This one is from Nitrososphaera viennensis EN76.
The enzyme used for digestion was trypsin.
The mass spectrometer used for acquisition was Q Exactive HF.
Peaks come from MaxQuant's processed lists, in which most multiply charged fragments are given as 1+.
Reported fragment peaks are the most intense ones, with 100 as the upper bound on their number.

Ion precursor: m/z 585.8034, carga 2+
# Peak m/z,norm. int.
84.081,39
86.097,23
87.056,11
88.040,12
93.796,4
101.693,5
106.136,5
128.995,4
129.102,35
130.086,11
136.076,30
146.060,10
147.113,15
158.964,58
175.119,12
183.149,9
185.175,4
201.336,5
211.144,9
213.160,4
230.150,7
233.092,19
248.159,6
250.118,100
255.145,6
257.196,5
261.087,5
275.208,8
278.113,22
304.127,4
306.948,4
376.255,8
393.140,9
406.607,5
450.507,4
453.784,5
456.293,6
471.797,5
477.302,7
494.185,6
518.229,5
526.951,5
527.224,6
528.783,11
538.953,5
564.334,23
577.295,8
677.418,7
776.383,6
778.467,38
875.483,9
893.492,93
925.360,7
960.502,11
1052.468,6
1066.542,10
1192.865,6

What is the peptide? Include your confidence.
1. NYDTLSTTKK - 0.99

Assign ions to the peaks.
147.11	y1
275.21	y2
376.26	y3
477.30	y4
564.33	y5
677.42	y6
778.47	y7
893.49	y8
528.78	y9²⁺
278.11	b2
393.14	b3
494.19	b4
129.10	y1-H2O
130.09	y1-NH3
257.20	y2-H2O
875.48	y8-H2O
261.09	b2-NH3
87.06	a1
250.12	a2
577.30	parent-NH3²⁺
230.15	int(TK)
84.08	Imm-K-NH3
86.10	Imm-L/I
88.04	Imm-D
136.08	Imm-Y